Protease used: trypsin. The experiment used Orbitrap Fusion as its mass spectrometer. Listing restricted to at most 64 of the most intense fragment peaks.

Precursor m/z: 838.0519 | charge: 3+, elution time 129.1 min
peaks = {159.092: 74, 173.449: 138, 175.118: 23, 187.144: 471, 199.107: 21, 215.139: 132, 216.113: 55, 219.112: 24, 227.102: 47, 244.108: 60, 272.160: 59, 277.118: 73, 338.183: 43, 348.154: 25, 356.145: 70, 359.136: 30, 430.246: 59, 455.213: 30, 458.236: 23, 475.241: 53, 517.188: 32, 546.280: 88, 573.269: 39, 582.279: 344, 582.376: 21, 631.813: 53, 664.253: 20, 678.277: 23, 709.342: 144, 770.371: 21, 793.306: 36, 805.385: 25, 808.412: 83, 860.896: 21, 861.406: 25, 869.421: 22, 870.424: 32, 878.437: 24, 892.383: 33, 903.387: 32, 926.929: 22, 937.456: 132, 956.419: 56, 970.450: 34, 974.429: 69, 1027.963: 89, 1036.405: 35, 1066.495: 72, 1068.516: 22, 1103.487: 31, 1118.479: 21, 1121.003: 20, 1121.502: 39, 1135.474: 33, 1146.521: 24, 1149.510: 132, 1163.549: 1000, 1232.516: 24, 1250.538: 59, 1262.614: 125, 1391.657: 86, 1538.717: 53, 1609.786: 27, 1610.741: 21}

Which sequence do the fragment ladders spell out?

With a charge of 3+, the precursor at m/z 838.0519 amounts to 2511.134 Da as a neutral molecule.

y ladder, starting at 19.018 for water plus a proton, read from the C-terminus:
y1 175.118: +156.100 = R
y2 338.183: +163.065 = Y
y3 475.241: +137.058 = H
y4 546.280: +71.039 = A
y5 709.342: +163.062 = Y
y6 808.412: +99.070 = V
y7 937.456: +129.044 = E
y8 1066.495: +129.039 = E
y9 1163.549: +97.054 = P
y10 1262.614: +99.065 = V
y11 1391.657: +129.043 = E
y12 1538.717: +147.060 = F
MH+ - last y ion: 973.42 = a stretch of undetermined residues

b series (read from the N-terminus; start 1.007, a proton):
b2 215.139: +214.132 = a gap that could be L/I + T
b3 272.160: +57.021 = G
b4 458.236: +186.076 = W
b5 573.269: +115.033 = D
b? 903.387: +330.118 = a stretch of undetermined residues
b? 974.429: +71.042 = A
b? 1121.502: +147.073 = F
b? 1250.538: +129.036 = E

So far the sequence reads <214.132>GWD<330.118>AFEVPEEVYAHYR, with masses in place of the unread parts.

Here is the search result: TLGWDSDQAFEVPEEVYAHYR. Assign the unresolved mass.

TL weighs 214.132, for the gap of 214.132.
SDQ weighs 330.118, for the gap of 330.118.
Total: 2511.134 Da calculated, 2511.134 Da from the precursor.

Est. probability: 0.99
Peak assignments: imm. W at 159.092, y_1 at 175.118, a_2 at 187.144, PE-CO internal at 199.107, b_2 at 215.139, GW-CO internal at 216.113, AF internal at 219.112, PE internal at 227.102, GW internal at 244.108, b_3 at 272.160, FE internal at 277.118, y_2 at 338.183, AFE internal at 348.154, PEE internal at 356.145, GWD internal at 359.136, a_4 at 430.246, EVPE internal at 455.213, b_4 at 458.236, y_3 at 475.241, y_4 at 546.280, b_5 at 573.269, y_9++ at 582.279, y_10++ at 631.813, y_5 at 709.342, y_13++ at 805.385, y_6 at 808.412, y_14-NH3++ at 860.896, y_14-NH3++ isotope at 861.406, y_14++ at 869.421, b_8 at 903.387, y_15++ at 926.929, y_7 at 937.456, b_9-H2O at 956.419, y_16++ at 970.450, b_9 at 974.429, y_17++ at 1027.963, y_8 at 1066.495, b_10-H2O at 1103.487, y_18++ at 1121.003, b_10 at 1121.502, y_9-NH3 at 1146.521, y_19++ at 1149.510, y_9 at 1163.549, b_11-H2O at 1232.516, b_11 at 1250.538, y_10 at 1262.614, y_11 at 1391.657, y_12 at 1538.717, y_13 at 1609.786